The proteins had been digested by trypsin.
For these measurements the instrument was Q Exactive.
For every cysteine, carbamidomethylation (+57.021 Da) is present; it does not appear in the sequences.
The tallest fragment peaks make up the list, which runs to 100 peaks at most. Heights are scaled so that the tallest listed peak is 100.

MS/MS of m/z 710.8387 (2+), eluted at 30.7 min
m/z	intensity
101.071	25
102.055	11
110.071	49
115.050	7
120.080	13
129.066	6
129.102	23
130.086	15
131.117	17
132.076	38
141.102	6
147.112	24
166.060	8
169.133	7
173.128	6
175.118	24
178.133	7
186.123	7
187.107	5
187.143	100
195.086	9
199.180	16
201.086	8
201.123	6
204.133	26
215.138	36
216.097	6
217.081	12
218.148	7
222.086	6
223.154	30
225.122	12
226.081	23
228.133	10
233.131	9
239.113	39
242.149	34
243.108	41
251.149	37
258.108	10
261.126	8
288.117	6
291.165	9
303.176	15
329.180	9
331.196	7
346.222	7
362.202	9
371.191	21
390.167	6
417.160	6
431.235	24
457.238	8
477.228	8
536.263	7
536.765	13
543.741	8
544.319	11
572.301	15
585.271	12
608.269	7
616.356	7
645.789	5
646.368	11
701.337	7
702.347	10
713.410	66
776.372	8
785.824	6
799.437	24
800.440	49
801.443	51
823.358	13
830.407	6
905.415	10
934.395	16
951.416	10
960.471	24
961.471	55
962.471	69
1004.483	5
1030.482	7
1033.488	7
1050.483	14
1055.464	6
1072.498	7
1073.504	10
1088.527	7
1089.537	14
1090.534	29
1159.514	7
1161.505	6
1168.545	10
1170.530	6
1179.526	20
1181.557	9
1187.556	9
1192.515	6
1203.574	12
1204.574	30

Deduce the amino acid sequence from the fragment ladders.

The 2+ precursor ion, m/z 710.8387, has neutral mass 1419.663 Da.

The y series goes from the C-terminus, and its starting value is water plus a proton (19.018):
y1 147.112: +128.094 = K
y2 204.133: +57.021 = G
y3 291.165: +87.032 = S
y4 362.202: +71.037 = A
y5 477.228: +115.026 = D
y6 608.269: +131.041 = M
y8 823.358: +215.089 = a gap that fits N + T, or Q + S (order open)
y9 951.416: +128.058 = Q
y10 1050.483: +99.067 = V
y11 1179.526: +129.043 = E
MH+ minus the last y ion: 241.14 = a gap that fits L/I + Q (order open)

b-ion series, N-terminus onward, starting at 1.007 (a proton):
b2 242.149: +241.142 = a gap that fits L/I + Q (order open)
b3 371.191: +129.042 = E

That gives {241.142}EVQ{215.089}MDASGK; these steps do not settle the rest.

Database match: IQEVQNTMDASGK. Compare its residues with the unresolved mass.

IQ weighs 241.143, for the gap of 241.142.
NT weighs 215.091, for the gap of 215.089.
The whole peptide comes to 1419.666 Da, against 1419.663 measured.

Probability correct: 0.99
Fragment annotation: 101.071 (immonium Q); 102.055 (immonium E); 129.102 (y1-18); 130.086 (y1-17); 147.112 (y1); 186.123 (y2-18); 187.107 (y2-17); 204.133 (y2); 225.122 (b2-17); 242.149 (b2); 291.165 (y3); 362.202 (y4); 371.191 (b3); 477.228 (y5); 608.269 (y6); 823.358 (y8); 934.395 (y9-17); 951.416 (y9); 1050.483 (y10); 1161.505 (y11-18); 1179.526 (y11)